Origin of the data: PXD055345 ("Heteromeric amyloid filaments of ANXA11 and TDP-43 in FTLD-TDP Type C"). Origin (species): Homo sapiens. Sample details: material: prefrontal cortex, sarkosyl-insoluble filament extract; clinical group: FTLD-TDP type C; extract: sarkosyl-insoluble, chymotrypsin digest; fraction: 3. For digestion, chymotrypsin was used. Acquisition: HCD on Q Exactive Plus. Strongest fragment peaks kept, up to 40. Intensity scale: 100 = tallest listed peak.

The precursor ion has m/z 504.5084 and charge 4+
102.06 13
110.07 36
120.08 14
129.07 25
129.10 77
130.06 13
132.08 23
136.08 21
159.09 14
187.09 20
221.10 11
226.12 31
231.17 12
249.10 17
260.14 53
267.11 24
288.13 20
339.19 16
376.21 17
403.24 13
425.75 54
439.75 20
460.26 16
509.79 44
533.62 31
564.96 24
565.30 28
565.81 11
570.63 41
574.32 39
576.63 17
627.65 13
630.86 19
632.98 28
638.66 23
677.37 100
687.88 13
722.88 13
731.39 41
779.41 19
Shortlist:
- TWEHSNLEVNKPKNRY, 0.99
Modified residues: none
Chemical formula: C89H135N27O27
Theoretical neutral mass: 2014.0021 Da
Mass error: +1.2 ppm
Share of listed intensity explained: 55%
Precursor neutral mass: 2014.004 Da
Stretches of unproven order: P12-Y16
Peak assignments: 102.06: imm E | 110.07: imm H | 136.08: imm Y | 159.09: imm W | 249.10: EH-H2O internal | 260.14: a2 | 267.11: EH internal | 288.13: b2 | 339.19: y5++ | 403.24: y6++ | 460.26: y7++ | 509.79: y8++ | 533.62: y13+++ | 574.32: y9++ | 576.63: y14+++ | 630.86: y10++ | 638.66: y15+++ | 677.37: y5 | 687.88: y11++ | 722.88: y12-NH3++ | 731.39: y12++